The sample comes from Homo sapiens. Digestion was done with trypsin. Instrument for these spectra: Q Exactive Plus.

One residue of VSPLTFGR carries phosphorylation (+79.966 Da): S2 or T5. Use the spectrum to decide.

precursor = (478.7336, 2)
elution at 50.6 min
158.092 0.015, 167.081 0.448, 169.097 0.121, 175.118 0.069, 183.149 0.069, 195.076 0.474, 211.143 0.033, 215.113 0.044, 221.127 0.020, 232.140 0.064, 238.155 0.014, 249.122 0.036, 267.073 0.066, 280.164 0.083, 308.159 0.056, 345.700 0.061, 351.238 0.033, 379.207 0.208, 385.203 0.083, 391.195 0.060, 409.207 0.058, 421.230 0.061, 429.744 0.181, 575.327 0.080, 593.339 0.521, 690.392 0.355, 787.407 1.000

The site is S2, that is, VS[+79.9663]PLTFGR. ion(s): b2 at 267.073, y5 at 593.339 and y6 at 690.392 | fits: S2 | does not fit: T5.

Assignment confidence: 99%
Explained peaks:
158.092,y1-17
169.097,b2-98
175.118,y1
183.149,PL-28 internal
211.143,PL internal
215.113,y2-17
221.127,TF-28 internal
232.140,y2
249.122,TF internal
267.073,b2
345.700,y6^2+
379.207,y3
429.744,parent-98^2+
575.327,y5-18
593.339,y5
690.392,y6